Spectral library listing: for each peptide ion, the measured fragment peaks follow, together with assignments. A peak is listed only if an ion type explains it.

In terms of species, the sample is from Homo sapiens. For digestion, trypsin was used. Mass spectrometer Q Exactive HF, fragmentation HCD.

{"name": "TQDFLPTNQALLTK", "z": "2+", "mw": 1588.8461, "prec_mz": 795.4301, "mz": [1360.7451,1098.6486,985.5672,967.5549,625.3316,512.2455,492.2092,474.3281,464.2125,441.2084,361.2444,345.1393,327.1309,248.1608,230.1497,230.1139,147.1126,130.0863,129.1023,120.0811,101.0715], "intensity": [13,12,100,7,15,12,12,8,7,8,8,49,8,27,15,35,34,16,43,23,11], "ion": ["y12","y10","y9","y9-18","internal PTNQAL","internal PTNQA","b4","y4","a4","internal PTNQ","y3","b3","b3-18","y2","y2-18","b2","y1","y1-17","y1-18","imm. F","imm. Q"]}
How sure: 99%